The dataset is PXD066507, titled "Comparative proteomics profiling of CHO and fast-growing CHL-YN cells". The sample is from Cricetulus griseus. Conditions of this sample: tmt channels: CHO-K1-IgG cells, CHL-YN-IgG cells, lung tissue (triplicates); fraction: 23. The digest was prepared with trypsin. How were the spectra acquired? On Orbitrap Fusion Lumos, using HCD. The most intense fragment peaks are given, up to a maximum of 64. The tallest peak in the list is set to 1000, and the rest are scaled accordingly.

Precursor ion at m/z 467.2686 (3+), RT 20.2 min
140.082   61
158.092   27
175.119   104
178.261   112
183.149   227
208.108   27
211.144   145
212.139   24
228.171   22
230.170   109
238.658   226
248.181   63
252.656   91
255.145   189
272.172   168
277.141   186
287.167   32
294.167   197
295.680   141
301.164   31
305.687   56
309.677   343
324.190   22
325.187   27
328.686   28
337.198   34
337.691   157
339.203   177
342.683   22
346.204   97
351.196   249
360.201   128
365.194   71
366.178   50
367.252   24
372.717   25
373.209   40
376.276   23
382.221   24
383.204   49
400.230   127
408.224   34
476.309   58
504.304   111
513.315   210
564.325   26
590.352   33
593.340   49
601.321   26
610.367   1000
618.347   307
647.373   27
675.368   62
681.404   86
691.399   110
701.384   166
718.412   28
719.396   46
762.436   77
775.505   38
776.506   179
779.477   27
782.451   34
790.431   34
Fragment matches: 175.119 (y1); 272.172 (y2); 400.230 (y3); 513.315 (y4); 610.367 (y5); 305.687 (y5++); 681.404 (y6); 782.451 (y7); 337.198 (y9+++); 294.167 (b2); 504.304 (b4); 252.656 (b4++); 618.347 (b5); 309.677 (b5++); 719.396 (b6); 360.201 (b6++); 790.431 (b7); 158.092 (y1-NH3); 255.145 (y2-NH3); 382.221 (y3-H2O); 383.204 (y3-NH3); 593.340 (y5-NH3); 277.141 (b2-NH3); 373.209 (b3-H2O); 601.321 (b5-NH3); 301.164 (b5-NH3++); 701.384 (b6-H2O); 351.196 (b6-H2O++); 476.309 (a4); 590.352 (a5); 691.399 (a6); 762.436 (a7); 183.149 (int(PL-CO)); 211.144 (int(PL)); 325.187 (int(PLN)); 339.203 (int(PIQ))
Peptide: HRPLNTAPIQPR [99%]
Modified residues: none
Molecular formula: C61H102N22O16
Precursor mass error: -0.3 ppm
Explained intensity: 74%
Cleavages seen: 10 of 11
Residues whose order the peaks leave open: H1-R2